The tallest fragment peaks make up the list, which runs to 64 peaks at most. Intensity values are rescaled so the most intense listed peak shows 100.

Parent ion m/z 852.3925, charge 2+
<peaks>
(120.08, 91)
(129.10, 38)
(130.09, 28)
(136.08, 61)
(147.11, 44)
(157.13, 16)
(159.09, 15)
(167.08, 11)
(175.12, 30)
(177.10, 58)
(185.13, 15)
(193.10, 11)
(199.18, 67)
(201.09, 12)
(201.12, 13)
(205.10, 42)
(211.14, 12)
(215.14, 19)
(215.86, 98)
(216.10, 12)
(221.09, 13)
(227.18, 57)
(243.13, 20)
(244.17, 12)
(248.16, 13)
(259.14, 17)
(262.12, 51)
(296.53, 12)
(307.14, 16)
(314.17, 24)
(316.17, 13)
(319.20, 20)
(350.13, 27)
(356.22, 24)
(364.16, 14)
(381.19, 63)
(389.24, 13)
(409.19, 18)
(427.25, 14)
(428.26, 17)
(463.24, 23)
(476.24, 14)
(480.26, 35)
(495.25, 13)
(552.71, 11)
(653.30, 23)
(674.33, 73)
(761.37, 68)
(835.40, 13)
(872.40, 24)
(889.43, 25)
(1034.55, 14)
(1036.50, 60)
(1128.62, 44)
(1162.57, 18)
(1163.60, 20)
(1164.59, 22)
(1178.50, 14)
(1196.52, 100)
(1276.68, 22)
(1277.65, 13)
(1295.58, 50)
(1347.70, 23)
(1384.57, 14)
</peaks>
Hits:
* GFGFVC[Carbamidomethyl]FQSPEEATK, probability 0.99
Modified residues: carbamidomethylation on C6; Bonds covered: 11 of 14; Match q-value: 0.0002; Neutral mass: 1702.770 Da
Fragment matches: 147.11 = y1 +K | 248.16 = y2 +T | 319.20 = y3 +A | 674.33 = y6 +PEE | 761.37 = y7 +S | 889.43 = y8 +Q | 1036.50 = y9 +F | 1196.52 = y10 +C[Carbamidomethyl] | 1295.58 = y11 +V | 205.10 = b2 +GF | 262.12 = b3 +G | 409.19 = b4 +F | 129.10 = y1-H2O | 130.09 = y1-NH3 | 872.40 = y8-NH3 | 1178.50 = y10-H2O | 177.10 = a2 | 381.19 = a4 | 201.09 = int. EA | 216.10 = int. QS | 120.08 = immonium F

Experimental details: The protease here was trypsin. Run on Q Exactive HF-X, fragmented with HCD.